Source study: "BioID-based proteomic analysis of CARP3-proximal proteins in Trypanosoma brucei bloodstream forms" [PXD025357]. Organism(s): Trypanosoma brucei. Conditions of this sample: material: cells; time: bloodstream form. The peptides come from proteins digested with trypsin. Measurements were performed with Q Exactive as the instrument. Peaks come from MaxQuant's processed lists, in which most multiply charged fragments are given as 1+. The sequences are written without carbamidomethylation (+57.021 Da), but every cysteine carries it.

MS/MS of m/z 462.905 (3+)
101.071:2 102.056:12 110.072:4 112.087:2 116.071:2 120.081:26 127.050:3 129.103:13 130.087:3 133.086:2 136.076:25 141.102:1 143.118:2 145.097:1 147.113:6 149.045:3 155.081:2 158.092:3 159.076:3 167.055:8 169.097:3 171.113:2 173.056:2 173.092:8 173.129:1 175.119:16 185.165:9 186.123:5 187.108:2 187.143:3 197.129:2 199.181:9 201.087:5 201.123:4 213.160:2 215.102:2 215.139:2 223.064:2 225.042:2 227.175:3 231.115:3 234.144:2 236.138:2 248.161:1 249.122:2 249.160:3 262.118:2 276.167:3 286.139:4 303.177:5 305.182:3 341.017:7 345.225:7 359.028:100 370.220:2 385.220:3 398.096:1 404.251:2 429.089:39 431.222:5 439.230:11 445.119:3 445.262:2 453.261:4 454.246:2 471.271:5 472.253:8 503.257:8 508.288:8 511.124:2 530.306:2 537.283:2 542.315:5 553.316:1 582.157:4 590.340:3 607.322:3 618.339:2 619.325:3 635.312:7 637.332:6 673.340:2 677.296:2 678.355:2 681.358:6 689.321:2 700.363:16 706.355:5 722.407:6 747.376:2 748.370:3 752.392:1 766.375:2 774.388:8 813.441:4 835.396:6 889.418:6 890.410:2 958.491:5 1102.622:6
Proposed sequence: RLDSYAEIYTR
Chance of being right: 0.99
Also possible: none
Modifications: none
Chemical formula: C61H95N17O20
Explained intensity: 20%
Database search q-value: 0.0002
Protein match: Dynein heavy chain, putative (Tb11.02.0760, Q386I6)
Position in protein: 4057-4067
Measured neutral mass: 1385.693 Da
Order taken from the database: R1-D3
Assigned peaks: imm. E 102.06 | imm. R-NH3 112.09 | imm. Y 136.08 | y1-NH3 158.09 | y1 175.12 | y2 276.17 | b3 385.22 | y3 439.23 | b4-H2O 454.25 | b4 472.25 | a5 607.32 | b5 635.31 | a6 678.36 | y5 681.36 | b6-NH3 689.32 | b6 706.36 | y6 752.39 | b7 835.40